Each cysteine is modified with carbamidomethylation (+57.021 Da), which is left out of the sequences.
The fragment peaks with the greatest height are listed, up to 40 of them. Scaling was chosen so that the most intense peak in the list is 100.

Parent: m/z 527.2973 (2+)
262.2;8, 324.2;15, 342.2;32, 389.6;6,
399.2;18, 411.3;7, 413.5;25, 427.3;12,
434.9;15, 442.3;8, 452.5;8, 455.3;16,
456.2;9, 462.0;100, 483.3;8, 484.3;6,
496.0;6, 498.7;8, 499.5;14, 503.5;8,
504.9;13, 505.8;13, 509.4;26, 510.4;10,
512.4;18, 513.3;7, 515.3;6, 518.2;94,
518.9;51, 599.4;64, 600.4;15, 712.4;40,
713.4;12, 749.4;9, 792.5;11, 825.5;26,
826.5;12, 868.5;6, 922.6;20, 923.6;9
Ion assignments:
  262.2 y_2
  324.2 b_3-H2O
  342.2 b_3
  399.2 y_3
  413.5 y_7++
  427.3 a_4
  455.3 b_4
  462.0 y_8++
  512.4 y_4
  513.3 y_4 M+1
  518.2 precursor-H2O++
  599.4 y_5
  600.4 y_5 M+1
  712.4 y_6
  713.4 y_6 M+1
  792.5 b_7
  825.5 y_7
  826.5 y_7 M+1
  922.6 y_8
  923.6 y_8 M+1
Call: MPLLSLHSR
ID confidence: 0.99
Could also be: none found
Mods: none | Elemental formula: C46H80N14O12S | Mass error: -0.0 ppm | Explained intensity: 70% | Residues whose order the peaks leave open: S8-R9

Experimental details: Sample details: run type: standard; material: synthetic tryptic peptide pool. Acquisition details: instrument Orbitrap Fusion ETD, fragmentation CID. Low-resolution MS/MS; allow 0.5 m/z on fragment masses. The sample consists of synthetic peptides.